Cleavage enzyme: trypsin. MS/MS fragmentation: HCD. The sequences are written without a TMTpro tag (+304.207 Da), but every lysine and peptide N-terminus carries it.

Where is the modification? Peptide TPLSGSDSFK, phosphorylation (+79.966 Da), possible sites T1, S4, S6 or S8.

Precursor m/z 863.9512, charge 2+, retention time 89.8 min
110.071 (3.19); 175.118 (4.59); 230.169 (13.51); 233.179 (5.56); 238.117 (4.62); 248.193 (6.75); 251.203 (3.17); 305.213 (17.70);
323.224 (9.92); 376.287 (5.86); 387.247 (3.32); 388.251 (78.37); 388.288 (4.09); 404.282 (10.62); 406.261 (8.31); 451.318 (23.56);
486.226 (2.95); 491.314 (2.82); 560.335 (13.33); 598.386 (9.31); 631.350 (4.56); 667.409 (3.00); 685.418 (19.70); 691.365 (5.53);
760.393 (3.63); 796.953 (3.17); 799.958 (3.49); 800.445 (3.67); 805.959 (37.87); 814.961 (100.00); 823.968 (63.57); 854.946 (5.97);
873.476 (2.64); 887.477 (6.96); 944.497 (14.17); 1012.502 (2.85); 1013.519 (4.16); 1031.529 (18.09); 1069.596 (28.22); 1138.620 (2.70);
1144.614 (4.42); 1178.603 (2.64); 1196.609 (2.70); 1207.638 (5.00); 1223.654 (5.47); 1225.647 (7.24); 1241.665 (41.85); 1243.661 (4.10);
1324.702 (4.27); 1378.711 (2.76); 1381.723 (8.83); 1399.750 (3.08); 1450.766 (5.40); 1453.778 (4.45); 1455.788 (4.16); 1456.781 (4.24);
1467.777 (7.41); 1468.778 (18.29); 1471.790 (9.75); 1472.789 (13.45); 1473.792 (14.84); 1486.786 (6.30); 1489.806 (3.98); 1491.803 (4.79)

Site = T1; peptide = T[Phospho]PLSGSDSFK. Ion evidence (b1 at 486.226, y8 at 1144.614 and y9 at 1241.665) fits T1, not S4. The ions y5 at 887.477, y8 at 1144.614 and y9 at 1241.665 fit T1 and not S6. The ion evidence from y5 at 887.477, y8 at 1144.614 and y9 at 1241.665 matches a modified T1 and not a modification on S8.

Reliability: 99%
Fragment matches: 814.961 [parent-H3PO4^2+]; 1241.665 [y9]; 451.318 [y1]; 685.418 [y3]; 1031.529 [y7]; 305.213 [intact tag]; 944.497 [y6]; 598.386 [y2]; 887.477 [y5]; 854.946 [parent-H2O^2+]; 1223.654 [y9-H2O]; 1144.614 [y8]; 1013.519 [y7-H2O]; 800.445 [y4]; 667.409 [y3-H2O]; 486.226 [b1]; 1178.603 [b9-H3PO4]